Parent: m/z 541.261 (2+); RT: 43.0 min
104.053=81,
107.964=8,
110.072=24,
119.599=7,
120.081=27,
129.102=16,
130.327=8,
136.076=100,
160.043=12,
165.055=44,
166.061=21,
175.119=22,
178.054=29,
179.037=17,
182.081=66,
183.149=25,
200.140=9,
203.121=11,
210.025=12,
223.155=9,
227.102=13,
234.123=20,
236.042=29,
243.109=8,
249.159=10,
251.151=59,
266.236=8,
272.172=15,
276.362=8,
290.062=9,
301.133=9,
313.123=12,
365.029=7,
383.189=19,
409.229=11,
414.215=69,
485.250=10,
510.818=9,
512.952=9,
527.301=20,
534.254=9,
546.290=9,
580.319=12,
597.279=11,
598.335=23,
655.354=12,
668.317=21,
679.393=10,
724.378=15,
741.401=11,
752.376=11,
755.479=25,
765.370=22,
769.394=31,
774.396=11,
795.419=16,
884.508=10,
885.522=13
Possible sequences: {"IHYLAGNMY": "99%"}
Mods: none; Elemental formula: C50H72N12O13S; Calculated monoisotopic mass: 1080.5063 Da; Bond coverage: 7 of 8; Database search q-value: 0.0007
Peak identities:
136.076 imm(Y)
104.053 imm(M)
414.215 b3
182.081 y1
251.151 b2
769.394 b7
110.072 imm(H)
598.335 b5
668.317 y6
527.301 b4
655.354 b6
313.123 y2
580.319 b5-H2O
752.376 b7-NH3
485.250 int HYLA
223.155 a2
301.133 int HY
243.109 int AGN

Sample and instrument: Digest: trypsin. Fragmentation by HCD; spectra measured on Q Exactive.